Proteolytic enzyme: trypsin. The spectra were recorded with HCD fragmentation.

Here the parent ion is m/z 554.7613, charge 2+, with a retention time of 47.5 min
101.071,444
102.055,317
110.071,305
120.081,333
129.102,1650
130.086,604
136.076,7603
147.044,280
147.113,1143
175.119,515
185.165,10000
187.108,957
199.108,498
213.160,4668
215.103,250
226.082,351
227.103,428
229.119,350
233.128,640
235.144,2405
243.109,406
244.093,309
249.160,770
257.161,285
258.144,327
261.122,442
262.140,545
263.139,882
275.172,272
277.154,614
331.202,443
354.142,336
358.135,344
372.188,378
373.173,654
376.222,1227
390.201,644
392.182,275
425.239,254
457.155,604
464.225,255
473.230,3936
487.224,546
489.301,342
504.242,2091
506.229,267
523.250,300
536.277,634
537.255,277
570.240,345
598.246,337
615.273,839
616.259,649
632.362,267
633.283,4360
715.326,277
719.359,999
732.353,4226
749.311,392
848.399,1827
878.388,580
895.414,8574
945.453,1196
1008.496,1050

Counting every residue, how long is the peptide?
The peptide is 9 residues long.

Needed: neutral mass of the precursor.
First m/z − 1.00728, then × 2: 1107.508 Da.

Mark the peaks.
101.07,Q immonium
102.06,E immonium
129.10,y1-H2O
130.09,y1-NH3
136.08,Y immonium
147.11,y1
233.13,a2
243.11,b2-H2O
257.16,y2-H2O
258.14,y2-NH3
261.12,b2
275.17,y2
376.22,y3
457.16,int. PEDD
464.23,y8-H2O++
473.23,y8++
489.30,y4
570.24,int. PEDDI
719.36,y6
848.40,y7
945.45,y8

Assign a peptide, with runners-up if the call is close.
YPEDDITQK
Reliability: 99%
Likely co-fragmented peptide: VLYVENQDK [z=2] - b2 213.16, y2 262.14, y3 390.20, y4 504.24, y5 633.28, y6 732.35, y7 895.41, y8 1008.50